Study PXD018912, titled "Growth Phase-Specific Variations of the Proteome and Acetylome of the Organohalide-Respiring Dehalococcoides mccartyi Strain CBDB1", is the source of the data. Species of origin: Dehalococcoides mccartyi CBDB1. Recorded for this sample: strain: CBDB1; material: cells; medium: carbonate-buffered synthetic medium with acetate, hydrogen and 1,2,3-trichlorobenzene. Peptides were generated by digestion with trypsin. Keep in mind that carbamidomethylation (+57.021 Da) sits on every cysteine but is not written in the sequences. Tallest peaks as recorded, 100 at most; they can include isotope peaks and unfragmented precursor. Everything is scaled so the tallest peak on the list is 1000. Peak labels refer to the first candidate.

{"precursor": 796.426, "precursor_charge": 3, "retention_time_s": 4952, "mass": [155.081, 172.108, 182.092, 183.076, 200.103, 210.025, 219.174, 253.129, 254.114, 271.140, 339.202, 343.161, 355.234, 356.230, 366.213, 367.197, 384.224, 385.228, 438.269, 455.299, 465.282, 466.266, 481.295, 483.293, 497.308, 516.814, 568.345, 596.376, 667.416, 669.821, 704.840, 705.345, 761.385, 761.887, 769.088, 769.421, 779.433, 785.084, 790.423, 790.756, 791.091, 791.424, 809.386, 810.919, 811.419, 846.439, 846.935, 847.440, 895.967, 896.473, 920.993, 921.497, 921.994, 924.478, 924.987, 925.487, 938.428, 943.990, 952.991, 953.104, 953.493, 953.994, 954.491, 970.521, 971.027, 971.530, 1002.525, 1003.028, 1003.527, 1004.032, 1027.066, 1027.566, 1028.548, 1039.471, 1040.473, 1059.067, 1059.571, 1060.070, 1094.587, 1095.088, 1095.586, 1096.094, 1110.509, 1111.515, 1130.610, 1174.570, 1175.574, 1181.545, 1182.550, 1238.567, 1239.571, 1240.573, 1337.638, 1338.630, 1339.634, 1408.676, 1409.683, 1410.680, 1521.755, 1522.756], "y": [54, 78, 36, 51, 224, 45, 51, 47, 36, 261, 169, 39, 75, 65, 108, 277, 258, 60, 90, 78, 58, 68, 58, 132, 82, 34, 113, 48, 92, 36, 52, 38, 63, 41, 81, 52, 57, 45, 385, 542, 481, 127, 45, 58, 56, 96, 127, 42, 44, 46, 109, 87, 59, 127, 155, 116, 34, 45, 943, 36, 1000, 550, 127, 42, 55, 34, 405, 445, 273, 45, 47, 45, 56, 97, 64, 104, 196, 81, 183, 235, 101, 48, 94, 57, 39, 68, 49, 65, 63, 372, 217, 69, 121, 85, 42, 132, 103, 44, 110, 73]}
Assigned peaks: 809.386 y6, 938.428 y7 +E, 1039.471 y8 +T, 1110.509 y9 +A, 1181.545 y10 +A, 1238.567 y11 +G, 1337.638 y12 +V, 1408.676 y13 +A, 704.840 y13++, 1521.755 y14 +I, 761.385 y14++, 810.919 y15++ +V, 846.439 y16++ +A, 895.967 y17++ +V, 924.478 y18++ +G, 952.991 y19++ +G, 1002.525 y20++ +V, 1059.067 y21++ +L, 1094.587 y22++ +A, 200.103 b2 +QA, 271.140 b3 +A, 384.224 b4 +L, 483.293 b5 +V, 1174.570 y11-CH4SO, 920.993 y19-CH4SO++, 943.990 y19-H2O++, 970.521 y20-CH4SO++, 1027.066 y21-CH4SO++, 182.092 b2-H2O, 183.076 b2-NH3, 253.129 b3-H2O, 254.114 b3-NH3, 366.213 b4-H2O, 367.197 b4-NH3, 465.282 b5-H2O, 466.266 b5-NH3, 172.108 a2, 356.230 a4, 455.299 a5, 790.423 prec-H2O+++, 355.234 internal AALV, 385.228 b4 iso1, 705.345 y13++ iso1, 761.887 y14++ iso1, 790.756 prec-H2O+++ iso1, 791.091 prec-H2O+++ iso2, 791.424 prec-H2O+++ iso3, 811.419 y15++ iso1, 846.935 y16++ iso1, 847.440 y16++ iso2, 896.473 y17++ iso1, 921.497 y19-CH4SO++ iso1, 921.994 y19-CH4SO++ iso2, 924.987 y18++ iso1, 925.487 y18++ iso2, 953.493 y19++ iso1, 953.994 y19++ iso2, 954.491 y19++ iso3, 971.027 y20-CH4SO++ iso1, 971.530 y20-CH4SO++ iso2, 1003.028 y20++ iso1, 1003.527 y20++ iso2, 1004.032 y20++ iso3, 1027.566 y21-CH4SO++ iso1, 1040.473 y8 iso1, 1059.571 y21++ iso1, 1060.070 y21++ iso2, 1095.088 y22++ iso1, 1095.586 y22++ iso2, 1096.094 y22++ iso3, 1111.515 y9 iso1, 1175.574 y11-CH4SO iso1, 1182.550 y10 iso1, 1239.571 y11 iso1, 1240.573 y11 iso2, 1338.630 y12 iso1, 1339.634 y12 iso2, 1409.683 y13 iso1, 1410.680 y13 iso2, 1522.756 y14 iso1
Peptide: QAALVGGVAVIAVGAATETEM(+15.99)KER
Est. probability: 0.99
Alternatives: none
Modifications: oxidation on M21
Formula: C101H175N29O35S
Theoretical neutral mass: 2386.2526 Da
Explained intensity: 90%
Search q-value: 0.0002
From protein: Chaperonin GroEL (groEL, Q3ZYW8)
Position in protein: 367-390
Precursor neutral mass: 2386.256 Da
Residues whose order the peaks leave open: Q1-A2, T19-R24